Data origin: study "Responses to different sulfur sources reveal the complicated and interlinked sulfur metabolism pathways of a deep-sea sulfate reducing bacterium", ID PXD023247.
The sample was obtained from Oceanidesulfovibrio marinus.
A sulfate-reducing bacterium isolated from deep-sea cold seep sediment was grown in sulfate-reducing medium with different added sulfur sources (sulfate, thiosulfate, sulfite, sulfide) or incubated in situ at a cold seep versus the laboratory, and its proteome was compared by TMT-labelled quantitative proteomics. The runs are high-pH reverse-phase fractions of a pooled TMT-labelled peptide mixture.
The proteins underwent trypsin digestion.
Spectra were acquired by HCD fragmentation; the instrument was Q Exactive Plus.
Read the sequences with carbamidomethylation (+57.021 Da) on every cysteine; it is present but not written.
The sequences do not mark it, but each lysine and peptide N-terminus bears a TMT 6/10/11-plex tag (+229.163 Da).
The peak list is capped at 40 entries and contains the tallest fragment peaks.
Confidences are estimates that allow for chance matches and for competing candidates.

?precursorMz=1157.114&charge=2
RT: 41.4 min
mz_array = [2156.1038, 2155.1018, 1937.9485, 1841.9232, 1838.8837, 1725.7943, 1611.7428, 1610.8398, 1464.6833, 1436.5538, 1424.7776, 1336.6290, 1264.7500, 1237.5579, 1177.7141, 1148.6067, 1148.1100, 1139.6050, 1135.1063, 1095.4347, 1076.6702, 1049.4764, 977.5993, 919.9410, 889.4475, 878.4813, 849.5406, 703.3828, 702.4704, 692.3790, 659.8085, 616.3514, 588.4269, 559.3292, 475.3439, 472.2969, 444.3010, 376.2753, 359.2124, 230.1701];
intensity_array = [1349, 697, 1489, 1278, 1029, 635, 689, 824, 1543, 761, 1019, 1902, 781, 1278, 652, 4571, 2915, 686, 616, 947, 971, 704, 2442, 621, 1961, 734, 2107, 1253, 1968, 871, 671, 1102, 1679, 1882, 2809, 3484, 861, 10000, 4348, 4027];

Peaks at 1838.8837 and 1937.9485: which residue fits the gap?
Here the gap is 99.0648, a match for valine (V) with its residue mass of 99.0684.

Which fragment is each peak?
y1 = 376.2753, y2 = 475.3439, y3 = 588.4269, y4 = 702.4704, y5 = 849.5406, y6 = 977.5993, y7 = 1076.6702, y8 = 1177.7141, y9 = 1264.7500, y10 = 1424.7776, y12 = 1610.8398, y15 = 1841.9232, b1 = 359.2124, b2 = 472.2969, b3 = 559.3292, b4 = 616.3514, b5 = 703.3828, b7 = 889.4475, b8 = 1049.4764, b10 = 1237.5579, b11 = 1336.6290, b12 = 1464.6833, b13 = 1611.7428, b14 = 1725.7943, b15 = 1838.8837, b16 = 1937.9485, a2 = 444.3010, precursor-H2O++ = 1148.1100, precursor-NH3++ = 1148.6067, whole tag = 230.1701

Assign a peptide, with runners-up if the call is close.
EISGSGECSTVQFNLVK
Reliability: very strong, 99%
Likely co-fragmented peptide: AYLDSVPEDGWCEDCLR [z=2] - b4 = 692.3790, b6 = 878.4813, y8 = 1095.4347, y11 = 1436.5538